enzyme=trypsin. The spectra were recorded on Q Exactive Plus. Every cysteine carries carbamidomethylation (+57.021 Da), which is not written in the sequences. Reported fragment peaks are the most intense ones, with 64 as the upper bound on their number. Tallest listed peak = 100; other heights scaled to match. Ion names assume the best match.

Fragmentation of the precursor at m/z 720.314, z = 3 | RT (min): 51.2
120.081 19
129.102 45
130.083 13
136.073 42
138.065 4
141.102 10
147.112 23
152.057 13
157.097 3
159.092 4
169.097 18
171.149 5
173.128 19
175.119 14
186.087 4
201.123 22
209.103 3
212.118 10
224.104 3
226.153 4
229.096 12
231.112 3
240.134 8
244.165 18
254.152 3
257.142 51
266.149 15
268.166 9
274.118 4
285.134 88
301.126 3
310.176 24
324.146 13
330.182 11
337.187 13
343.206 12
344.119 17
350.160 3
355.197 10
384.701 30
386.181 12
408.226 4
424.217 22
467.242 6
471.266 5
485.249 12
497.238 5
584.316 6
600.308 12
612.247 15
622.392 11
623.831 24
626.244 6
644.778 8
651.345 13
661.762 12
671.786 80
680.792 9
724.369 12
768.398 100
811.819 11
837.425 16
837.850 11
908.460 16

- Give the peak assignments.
  285.13 [b2] | 257.14 [a2] | 129.10 [y1-H2O] | 136.07 [imm Y] | 310.18 [y2] | 147.11 [y1] | 424.22 [y3] | 120.08 [imm F] | 908.46 [y7] | 837.43 [y6] | 651.35 [y5] | 485.25 [b4] | 661.76 [b11++] | 386.18 [b3] | 837.85 [y13++] | 811.82 [b13++] | 644.78 [y9++] | 626.24 [b10++] | 467.24 [b4-H2O] | 584.32 [b5] | 159.09 [imm W]

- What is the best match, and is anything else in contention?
  - HFTVVGDDY[+79.9663]HAWNINYK (prob. 99%)

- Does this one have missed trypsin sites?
  No.

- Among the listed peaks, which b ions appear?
  b2, b3, b4, b5, b10, b11 and b13.

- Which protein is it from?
  Voltage-gated hydrogen channel 1 (HVCN1, Q96D96), residues 27 to 43.

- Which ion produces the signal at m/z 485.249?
  The peak at m/z 485.249 belongs to b4, i.e. the first 4 residues (HFTV), charge 1+.